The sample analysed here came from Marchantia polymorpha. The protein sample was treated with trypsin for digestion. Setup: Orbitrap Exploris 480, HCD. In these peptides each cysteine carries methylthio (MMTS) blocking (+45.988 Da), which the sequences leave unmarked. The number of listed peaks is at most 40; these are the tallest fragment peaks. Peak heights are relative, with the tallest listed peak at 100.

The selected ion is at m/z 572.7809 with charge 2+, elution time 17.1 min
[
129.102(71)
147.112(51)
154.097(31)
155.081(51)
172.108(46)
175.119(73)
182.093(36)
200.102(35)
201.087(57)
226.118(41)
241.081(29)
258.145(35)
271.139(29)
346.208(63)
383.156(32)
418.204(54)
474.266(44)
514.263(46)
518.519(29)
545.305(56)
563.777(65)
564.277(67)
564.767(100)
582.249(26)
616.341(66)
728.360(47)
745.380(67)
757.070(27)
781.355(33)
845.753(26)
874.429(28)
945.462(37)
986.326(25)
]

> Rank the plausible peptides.
QAAEEAAQAQK [confident, 99%]

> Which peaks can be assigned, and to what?
147.112 y1, 346.208 y3, 474.266 y4, 545.305 y5, 616.341 y6, 745.380 y7, 874.429 y8, 945.462 y9, 200.102 b2, 271.139 b3, 129.102 y1-H2O, 258.145 y2-NH3, 728.360 y7-NH3, 182.093 b2-H2O, 383.156 b4-NH3, 582.249 b6-H2O, 172.108 a2, 563.777 p-H2O++, 201.087 internal-AE, 564.277 p-H2O++ isotope

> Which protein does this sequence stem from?
Uncharacterized protein (Mp_5g06340, A0AAF6BFJ2), residues 107 to 117; number of other genes with the same peptide: 1.

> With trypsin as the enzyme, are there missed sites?
No site was missed.

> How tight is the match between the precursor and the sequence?
That is an error of -4.2 ppm, since the calculated m/z is 572.7833.

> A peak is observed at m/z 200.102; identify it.
The ion b2 accounts for m/z 200.102: the first 2 residues (QA), charge 1+.